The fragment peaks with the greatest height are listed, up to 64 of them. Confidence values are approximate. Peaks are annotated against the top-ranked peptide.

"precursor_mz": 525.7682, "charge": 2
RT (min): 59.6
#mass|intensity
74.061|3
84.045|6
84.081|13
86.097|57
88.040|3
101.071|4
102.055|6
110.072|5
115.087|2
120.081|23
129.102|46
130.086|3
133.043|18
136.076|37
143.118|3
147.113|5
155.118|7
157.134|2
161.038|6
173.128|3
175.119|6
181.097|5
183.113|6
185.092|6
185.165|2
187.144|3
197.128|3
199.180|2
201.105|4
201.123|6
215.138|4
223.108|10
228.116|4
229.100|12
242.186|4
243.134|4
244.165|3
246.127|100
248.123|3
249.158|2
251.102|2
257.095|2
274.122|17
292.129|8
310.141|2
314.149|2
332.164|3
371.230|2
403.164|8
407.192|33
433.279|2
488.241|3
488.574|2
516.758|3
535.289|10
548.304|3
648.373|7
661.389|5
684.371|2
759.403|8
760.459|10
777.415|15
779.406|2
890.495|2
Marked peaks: 84.045 = E-H2O immonium; 84.081 = K-NH3 immonium; 86.097 = L/I immonium; 102.055 = E immonium; 120.081 = F immonium; 133.043 = a1; 185.092 = int(PS); 215.138 = int(IE-CO); 223.108 = y2; 242.186 = int(LK); 243.134 = int(IE); 246.127 = a2; 274.122 = b2; 292.129 = y3-H2O; 310.141 = y3; 371.230 = int(ELK); 403.164 = b3; 407.192 = y4; 516.758 = prec-H2O²⁺; 535.289 = y5; 648.373 = y6; 759.403 = y7-H2O; 777.415 = y7; 890.495 = y8
Peptide call: C[+57.0215]IELKPSFG (99%)
Modified residues: carbamidomethylation on C1; Mass error: +0.3 ppm; Measured neutral mass: 1049.522 Da; Termini: one end was not made by the enzyme; Order not fixed by the main ion series: F8-G9

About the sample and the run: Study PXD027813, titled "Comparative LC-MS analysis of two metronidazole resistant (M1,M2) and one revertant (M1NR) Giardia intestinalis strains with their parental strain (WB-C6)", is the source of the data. The sample material stems from Giardia lamblia ATCC 50803. The sample: material: trophozoite cells; medium: TYI-S-33; strain: WB-C6; genotype: parental, metronidazole sensitive. The proteins underwent trypsin digestion. Acquisition details: instrument Q Exactive Plus, fragmentation HCD.